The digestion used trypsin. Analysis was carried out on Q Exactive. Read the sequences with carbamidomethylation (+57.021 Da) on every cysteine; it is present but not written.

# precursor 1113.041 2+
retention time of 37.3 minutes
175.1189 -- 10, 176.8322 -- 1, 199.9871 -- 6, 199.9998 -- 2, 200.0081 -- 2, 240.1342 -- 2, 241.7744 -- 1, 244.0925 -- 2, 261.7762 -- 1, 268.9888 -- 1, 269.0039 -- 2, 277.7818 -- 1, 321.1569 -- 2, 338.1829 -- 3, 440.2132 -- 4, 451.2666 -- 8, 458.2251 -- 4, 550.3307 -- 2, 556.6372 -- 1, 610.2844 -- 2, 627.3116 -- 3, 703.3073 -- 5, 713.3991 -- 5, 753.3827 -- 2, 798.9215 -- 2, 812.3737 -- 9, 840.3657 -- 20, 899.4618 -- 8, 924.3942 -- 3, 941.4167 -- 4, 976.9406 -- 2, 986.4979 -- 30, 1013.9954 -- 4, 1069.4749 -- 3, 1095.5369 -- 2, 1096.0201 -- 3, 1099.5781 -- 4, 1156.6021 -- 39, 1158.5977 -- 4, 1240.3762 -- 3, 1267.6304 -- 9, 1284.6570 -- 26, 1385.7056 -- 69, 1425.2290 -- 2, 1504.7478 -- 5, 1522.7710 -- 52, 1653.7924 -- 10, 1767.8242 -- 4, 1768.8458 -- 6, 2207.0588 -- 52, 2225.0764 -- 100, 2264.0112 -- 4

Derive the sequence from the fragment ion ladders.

Precursor m/z = 1113.041, charge = 2+, neutral mass = 2224.067 Da.

y series, read from the C-terminus, starting from water plus a proton (19.018):
y1 175.1189: +156.1011 = R
y2 338.1829: +163.0640 = Y
y3 451.2666: +113.0837 = L/I
y4 550.3307: +99.0641 = V
y5 713.3991: +163.0684 = Y
y ion 899.4618: +186.0627 = a gap that could be W, or A + D, or E + G
y ion 986.4979: +87.0361 = S
y ion 1099.5781: +113.0802 = L/I
y ion 1156.6021: +57.0240 = G
y ion 1284.6570: +128.0549 = Q
y ion 1385.7056: +101.0486 = T
y ion 1522.7710: +137.0654 = H
y ion 1653.7924: +131.0214 = M
Remainder from the last y ion to MH+: 571.28 = an unread stretch

Series: b; read from: N-terminus; start: a proton (1.007):
b ion 458.2251: +457.2178 = an unread stretch
b ion 703.3073: +245.0822 = a gap that could be M + N
b ion 840.3657: +137.0584 = H
b ion 941.4167: +101.0510 = T
b ion 1069.4749: +128.0582 = Q

From b 458.2251, y 1653.7924 and the neutral mass: 114.06 = N

Putting the steps together: {457.2178}NMHTQGLS{186.0627}YVLYR. This is not a full sequence. Any L could be I.

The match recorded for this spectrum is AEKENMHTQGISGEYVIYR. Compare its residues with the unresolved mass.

The gap of 457.2178 is AEKE, calculated 457.217.
The gap of 186.0627 is GE, calculated 186.064.
The whole peptide comes to 2224.058 Da, against 2224.067 measured.

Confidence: firm
Identified fragments: [(175.12, "y1"), (244.09, "int. EN"), (321.16, "y2-NH3"), (338.18, "y2"), (440.21, "b4-H2O"), (451.27, "y3"), (458.23, "b4"), (550.33, "y4"), (703.31, "b6"), (713.40, "y5"), (812.37, "a7"), (840.37, "b7"), (899.46, "y7"), (924.39, "b8-NH3"), (941.42, "b8"), (986.50, "y8"), (1069.47, "b9"), (1099.58, "y9"), (1156.60, "y10"), (1267.63, "y11-NH3"), (1284.66, "y11"), (1385.71, "y12"), (1504.75, "y13-H2O"), (1522.77, "y13"), (1653.79, "y14"), (2225.08, "precursor")]